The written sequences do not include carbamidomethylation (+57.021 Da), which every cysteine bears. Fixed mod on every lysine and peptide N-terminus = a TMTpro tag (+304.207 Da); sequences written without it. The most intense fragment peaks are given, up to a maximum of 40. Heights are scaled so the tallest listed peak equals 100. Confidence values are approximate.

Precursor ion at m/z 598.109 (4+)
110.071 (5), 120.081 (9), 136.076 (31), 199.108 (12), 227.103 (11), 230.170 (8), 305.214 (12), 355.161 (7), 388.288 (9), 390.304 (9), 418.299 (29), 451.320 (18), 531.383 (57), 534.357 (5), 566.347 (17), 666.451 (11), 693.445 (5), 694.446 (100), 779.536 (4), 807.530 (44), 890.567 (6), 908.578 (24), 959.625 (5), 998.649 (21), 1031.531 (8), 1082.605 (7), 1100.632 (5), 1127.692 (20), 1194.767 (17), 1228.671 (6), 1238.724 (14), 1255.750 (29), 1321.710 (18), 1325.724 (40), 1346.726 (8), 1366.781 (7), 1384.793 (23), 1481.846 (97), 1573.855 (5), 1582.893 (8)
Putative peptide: ILYLTPEQEKDK (99%)
Mods: only the fixed ones
Elemental formula: C91[13C]21H184N18[15N]6O31
Theoretical neutral mass: 2388.4086 Da
Bond coverage: 11 of 11
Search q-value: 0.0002
Source protein: Eukaryotic peptide chain release factor subunit 1 (Etf1, Q5U2Q7)
Species: Rattus norvegicus
Measured neutral mass: 2388.407 Da
What each peak is:
451.320,y1
566.347,y2
998.649,y3
1127.692,y4
1255.750,y5
1384.793,y6
1481.846,y7
1582.893,y8
418.299,b1
531.383,b2
694.446,b3
807.530,b4
908.578,b5
1238.724,y5-NH3
1366.781,y6-H2O
890.567,b5-H2O
390.304,a1
666.451,a3
779.536,a4
199.108,int TP
227.103,int PE
355.161,int PEQ
1031.531,int PEQEKD
136.076,imm. Y
305.214,intact tag

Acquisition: The sample was prepared from Rattus norvegicus. Sample conditions: material: hippocampus; time: young adult (8 weeks old at start); tmt mix: ethanol gavage and water gavage rats; fraction: 12. The protein sample was treated with trypsin for digestion. MS used: Q Exactive HF.